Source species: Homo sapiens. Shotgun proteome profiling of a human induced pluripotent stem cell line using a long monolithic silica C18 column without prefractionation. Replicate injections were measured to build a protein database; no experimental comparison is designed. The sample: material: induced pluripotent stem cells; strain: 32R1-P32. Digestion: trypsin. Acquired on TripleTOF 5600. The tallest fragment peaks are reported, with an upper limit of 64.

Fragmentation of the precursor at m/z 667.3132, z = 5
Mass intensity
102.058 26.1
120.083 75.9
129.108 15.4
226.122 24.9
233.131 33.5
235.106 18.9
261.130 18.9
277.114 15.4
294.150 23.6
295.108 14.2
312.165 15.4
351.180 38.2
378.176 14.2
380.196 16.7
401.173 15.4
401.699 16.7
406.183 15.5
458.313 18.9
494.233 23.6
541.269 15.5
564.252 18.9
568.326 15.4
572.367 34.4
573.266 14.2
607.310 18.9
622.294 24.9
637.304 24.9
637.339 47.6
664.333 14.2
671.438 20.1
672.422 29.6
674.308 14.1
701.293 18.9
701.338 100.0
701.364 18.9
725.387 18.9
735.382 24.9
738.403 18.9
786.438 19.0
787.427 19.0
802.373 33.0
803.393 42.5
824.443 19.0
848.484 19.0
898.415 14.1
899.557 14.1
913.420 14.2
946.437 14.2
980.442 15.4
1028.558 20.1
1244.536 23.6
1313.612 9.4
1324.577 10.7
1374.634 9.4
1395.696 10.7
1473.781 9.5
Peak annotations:
294.150: y2 +M[Oxidation]K
701.338: y5 +PYF
802.373: y6 +T
401.699: y6++
1374.634: y11
946.437: y15++
637.339: y5-CH4SO
913.420: y7-H2O
1244.536: y10-NH3
380.196: internal HIE
120.083: immonium F
Possible peptides:
* ASFEEASNQLINHIEQFLDTNETPYFM[Oxidation]K 60%
* another sequence or form 40%
Precursor neutral mass: 3331.530 Da